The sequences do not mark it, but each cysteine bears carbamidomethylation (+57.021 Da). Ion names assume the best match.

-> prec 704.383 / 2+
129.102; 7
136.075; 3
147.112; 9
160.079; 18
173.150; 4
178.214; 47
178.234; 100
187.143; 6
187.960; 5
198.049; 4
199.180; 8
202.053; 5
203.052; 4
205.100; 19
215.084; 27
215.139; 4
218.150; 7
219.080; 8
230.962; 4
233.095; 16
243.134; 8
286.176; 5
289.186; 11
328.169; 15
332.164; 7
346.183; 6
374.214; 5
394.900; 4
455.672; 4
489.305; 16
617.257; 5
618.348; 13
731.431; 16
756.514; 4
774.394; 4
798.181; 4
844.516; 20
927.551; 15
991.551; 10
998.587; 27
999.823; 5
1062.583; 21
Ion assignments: y1 +K (147.112) | y2 +A (218.150) | y3 +A (289.186) | y5 +SI (489.305) | y6 +E (618.348) | y7 +L (731.431) | y8 +L (844.516) | y9 +M[Oxidation] (991.551) | y10 +A (1062.583) | b2 +MT (233.095) | b3 +I (346.183) | y1-H2O (129.102) | y9-CH4SO (927.551) | y10-CH4SO (998.587) | b2-H2O (215.084) | b3-H2O (328.169) | a2 (205.100) | int TIA (286.176) | int IAM[Oxidation] (332.164) | int M[Oxidation]LL (374.214)
Ranked matches: {"MTIAM[Oxidation]LLESIAAK": "99%"}
Modified residues: oxidation on M5
Calculated mass: 1406.7513 Da
Explained intensity: 51%
Cleavages seen: 10 of 12
Order not fixed by the main ion series: M1-T2, S9-I10

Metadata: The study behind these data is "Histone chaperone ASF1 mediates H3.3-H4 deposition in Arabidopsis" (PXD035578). In terms of species, the sample is from Arabidopsis thaliana. Experimental condition: strain: Col-0; method: IP-MS, 140 min gradient, Orbitrap. Proteins were cut into peptides with trypsin. Note that fragmentation was by HCD.